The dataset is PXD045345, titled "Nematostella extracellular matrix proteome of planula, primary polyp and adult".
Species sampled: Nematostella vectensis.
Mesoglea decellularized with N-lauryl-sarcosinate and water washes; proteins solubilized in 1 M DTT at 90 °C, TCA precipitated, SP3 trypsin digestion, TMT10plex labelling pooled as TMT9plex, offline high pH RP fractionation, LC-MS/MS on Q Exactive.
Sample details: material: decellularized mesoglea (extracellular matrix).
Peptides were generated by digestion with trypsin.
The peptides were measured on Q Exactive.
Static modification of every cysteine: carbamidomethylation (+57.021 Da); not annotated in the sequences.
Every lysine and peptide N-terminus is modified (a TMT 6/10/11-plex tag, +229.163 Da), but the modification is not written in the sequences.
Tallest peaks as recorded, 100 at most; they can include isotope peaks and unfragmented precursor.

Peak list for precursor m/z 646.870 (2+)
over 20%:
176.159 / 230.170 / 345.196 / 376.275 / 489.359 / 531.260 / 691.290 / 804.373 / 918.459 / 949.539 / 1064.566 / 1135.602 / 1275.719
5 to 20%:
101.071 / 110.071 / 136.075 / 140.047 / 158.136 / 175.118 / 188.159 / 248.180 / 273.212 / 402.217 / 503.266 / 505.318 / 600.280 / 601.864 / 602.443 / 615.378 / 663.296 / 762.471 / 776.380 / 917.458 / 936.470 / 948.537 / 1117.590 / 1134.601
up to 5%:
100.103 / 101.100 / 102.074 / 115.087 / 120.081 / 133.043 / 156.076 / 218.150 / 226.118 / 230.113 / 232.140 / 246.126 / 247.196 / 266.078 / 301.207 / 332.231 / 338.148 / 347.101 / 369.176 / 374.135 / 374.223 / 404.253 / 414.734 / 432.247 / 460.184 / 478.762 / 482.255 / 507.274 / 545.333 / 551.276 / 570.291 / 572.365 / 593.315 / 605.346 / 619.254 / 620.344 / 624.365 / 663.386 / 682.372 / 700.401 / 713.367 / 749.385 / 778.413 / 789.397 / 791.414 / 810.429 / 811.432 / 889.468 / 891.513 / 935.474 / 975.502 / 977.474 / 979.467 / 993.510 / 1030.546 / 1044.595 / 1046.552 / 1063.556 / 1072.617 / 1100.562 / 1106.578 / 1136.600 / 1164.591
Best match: DGECIIK [0.99]
PTMs: only the fixed ones
Chemical formula: C50[13C]8H99N11[15N]2O17S
Calculated monoisotopic mass: 1291.7212 Da
Intensity explained: 44%
Bond coverage: 6 of 6
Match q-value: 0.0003
Precursor neutral mass: 1291.725 Da
Ions assigned: imm. C(cam) = 133.043; whole tag = 230.170; b1 = 345.196; int(GEC) = 347.101; a2 = 374.223; y1 = 376.275; b2 = 402.217; int(GECI) = 460.184; y2 = 489.359; a3 = 503.266; b3 = 531.260; y3 = 602.443; a4 = 663.296; b4 = 691.290; y4 = 762.471; a5 = 776.380; b5 = 804.373; a6 = 889.468; y5 = 891.513; b6 = 917.458; y6 = 948.537